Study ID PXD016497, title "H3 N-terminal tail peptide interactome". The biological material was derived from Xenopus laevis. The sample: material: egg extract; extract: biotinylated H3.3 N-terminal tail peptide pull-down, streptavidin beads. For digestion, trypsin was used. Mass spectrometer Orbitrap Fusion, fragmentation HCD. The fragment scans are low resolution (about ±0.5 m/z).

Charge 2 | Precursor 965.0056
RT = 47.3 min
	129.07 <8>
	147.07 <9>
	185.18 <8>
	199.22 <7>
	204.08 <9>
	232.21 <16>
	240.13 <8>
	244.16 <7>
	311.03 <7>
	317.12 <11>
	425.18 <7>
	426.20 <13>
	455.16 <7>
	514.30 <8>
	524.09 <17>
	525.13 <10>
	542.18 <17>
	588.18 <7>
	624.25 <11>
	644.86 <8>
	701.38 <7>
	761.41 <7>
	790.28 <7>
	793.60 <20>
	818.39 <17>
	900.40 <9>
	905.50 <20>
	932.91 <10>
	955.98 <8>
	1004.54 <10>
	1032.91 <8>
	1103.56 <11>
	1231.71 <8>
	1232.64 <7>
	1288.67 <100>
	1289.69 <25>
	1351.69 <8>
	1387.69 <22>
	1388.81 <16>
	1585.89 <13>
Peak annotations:
mz,ion
147.07,y1 +K
761.41,y7
818.39,y8 +G
905.50,y9 +S
1004.54,y10 +V
1103.56,y11 +V
1231.71,y13 +GA
1288.67,y14 +G
644.86,y14^2
1387.69,y15 +V
900.40,y19^2
542.18,b5
129.07,y1-H2O
240.13,b2-H2O
311.03,b3-H2O
425.18,b4-H2O
426.20,b4-NH3
524.09,b5-H2O
624.25,b6-NH3
514.30,a5
955.98,precursor-H2O^2
1232.64,y13 iso1
1289.69,y14 iso1
1388.81,y15 iso1
Top candidate: EQANVVGGAVVSGVNQVSSK (near certain)
Theoretical neutral mass: 1927.9963 Da | Intensity explained: 71% | Cleavages seen: 10 of 19 | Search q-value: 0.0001 | Measured neutral mass: 1927.997 Da